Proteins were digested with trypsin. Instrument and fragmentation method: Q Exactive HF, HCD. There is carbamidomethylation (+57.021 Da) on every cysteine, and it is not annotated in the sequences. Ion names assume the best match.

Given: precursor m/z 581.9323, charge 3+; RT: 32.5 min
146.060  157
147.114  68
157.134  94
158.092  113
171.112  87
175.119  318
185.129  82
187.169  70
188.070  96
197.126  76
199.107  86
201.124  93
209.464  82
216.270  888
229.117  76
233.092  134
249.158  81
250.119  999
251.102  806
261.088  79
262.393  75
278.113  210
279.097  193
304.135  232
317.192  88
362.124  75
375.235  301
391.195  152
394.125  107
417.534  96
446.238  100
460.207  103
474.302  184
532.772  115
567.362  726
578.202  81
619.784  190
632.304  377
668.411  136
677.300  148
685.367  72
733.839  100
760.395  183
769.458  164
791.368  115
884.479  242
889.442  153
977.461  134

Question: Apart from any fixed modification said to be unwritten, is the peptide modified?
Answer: Nope.

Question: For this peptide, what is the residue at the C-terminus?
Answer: Arginine, symbol R.

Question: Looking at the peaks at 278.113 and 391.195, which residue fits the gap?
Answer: The gap comes to 113.082. The residue that fits is leucine or isoleucine (L/I), residue mass 113.084.

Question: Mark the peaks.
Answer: 175.12 y1 +R; 317.19 y3 +AA; 446.24 y4 +E; 632.30 y6 +GE; 760.40 y7 +K; 889.44 y8 +E; 619.78 y11++ +YGE; 677.30 y12++ +D; 733.84 y13++ +L; 278.11 b2 +NY; 391.20 b3 +L; 158.09 y1-NH3; 261.09 b2-NH3; 250.12 a2

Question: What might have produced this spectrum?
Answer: {"NYLDYGEEKGEEAAR": "99%"}

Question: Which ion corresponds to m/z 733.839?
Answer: m/z 733.839 is identified as y13++, representing the last 13 residues (LDYGEEKGEEAAR), charge 2+.

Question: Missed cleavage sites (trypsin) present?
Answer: Missed sites: 1, after K9.